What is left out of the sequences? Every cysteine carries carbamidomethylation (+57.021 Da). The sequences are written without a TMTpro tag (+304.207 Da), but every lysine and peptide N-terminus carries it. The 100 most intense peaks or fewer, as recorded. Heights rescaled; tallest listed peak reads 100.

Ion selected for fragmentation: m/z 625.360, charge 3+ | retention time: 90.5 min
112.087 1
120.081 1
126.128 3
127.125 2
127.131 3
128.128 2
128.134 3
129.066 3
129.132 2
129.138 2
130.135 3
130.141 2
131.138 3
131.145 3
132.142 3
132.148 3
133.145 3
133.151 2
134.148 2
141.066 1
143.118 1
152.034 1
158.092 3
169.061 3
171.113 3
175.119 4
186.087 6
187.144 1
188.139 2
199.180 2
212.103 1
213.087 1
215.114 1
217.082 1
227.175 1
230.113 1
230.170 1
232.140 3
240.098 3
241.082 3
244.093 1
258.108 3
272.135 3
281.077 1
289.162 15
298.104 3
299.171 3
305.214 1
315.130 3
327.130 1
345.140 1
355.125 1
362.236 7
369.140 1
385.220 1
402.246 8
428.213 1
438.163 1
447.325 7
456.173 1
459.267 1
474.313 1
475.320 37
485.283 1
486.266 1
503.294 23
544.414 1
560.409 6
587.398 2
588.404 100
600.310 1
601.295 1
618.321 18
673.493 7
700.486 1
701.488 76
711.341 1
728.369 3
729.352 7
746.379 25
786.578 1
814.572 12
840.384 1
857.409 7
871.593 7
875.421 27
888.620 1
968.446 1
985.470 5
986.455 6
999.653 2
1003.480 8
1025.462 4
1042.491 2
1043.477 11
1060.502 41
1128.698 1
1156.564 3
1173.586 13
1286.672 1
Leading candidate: GILILGQEQDTLGGR
Assignment confidence: confident, 99%
Modified residues: only the fixed ones
Formula: C75[13C]7H141N21[15N]2O26
Matched intensity: 94%
Bond coverage: 14 of 14
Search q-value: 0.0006
Protein match: Neuronal pentraxin receptor (Nptxr, O35764)
Observed mass: 1873.058 Da
Termini: one end was not made by the enzyme
Matched peaks:
112.087 imm(R-NH3)
126.128 tag reporter
127.125 tag reporter
127.131 tag reporter
128.128 tag reporter
128.134 tag reporter
129.132 tag reporter
129.138 tag reporter
130.135 tag reporter
130.141 tag reporter
131.138 tag reporter
131.145 tag reporter
132.142 tag reporter
132.148 tag reporter
133.145 tag reporter
133.151 tag reporter
134.148 tag reporter
143.118 LG-CO internal
158.092 y1-NH3
171.113 LG internal
175.119 y1
186.087 GQ internal
199.180 IL-CO internal
215.114 y2-NH3
217.082 DT internal
227.175 IL internal
230.113 QE-CO internal
232.140 y2
240.098 QE-H2O internal
244.093 QD internal
258.108 QE internal
272.135 y3-NH3
289.162 y3
299.171 LGQ internal
305.214 whole tag
315.130 GQE internal
327.130 QDT-H2O internal
345.140 QDT internal
362.236 b1
385.220 y4-NH3
402.246 y4
428.213 LGQE internal
447.325 a2
475.320 b2
485.283 y5-H2O
486.266 y5-NH3
503.294 y5
560.409 a3
588.404 b3
600.310 y6-H2O
601.295 y6-NH3
618.321 y6
673.493 a4
701.488 b4
728.369 y7-H2O
729.352 y7-NH3
746.379 y7
786.578 a5
814.572 b5
857.409 y8-H2O
871.593 b6
875.421 y8
985.470 y9-H2O
986.455 y9-NH3
999.653 b7
1003.480 y9
1042.491 y10-H2O
1043.477 y10-NH3
1060.502 y10
1128.698 b8
1156.564 y11-NH3
1173.586 y11
1286.672 y12

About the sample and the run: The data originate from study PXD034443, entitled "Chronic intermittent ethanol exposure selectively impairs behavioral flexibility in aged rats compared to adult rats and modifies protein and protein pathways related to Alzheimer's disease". Origin (species): Rattus norvegicus. Recorded for this sample: material: hippocampus; time: young adult (8 weeks old at start); tmt mix: ethanol gavage and water gavage rats; fraction: 7. The digest was prepared with trypsin. MS used: Q Exactive HF.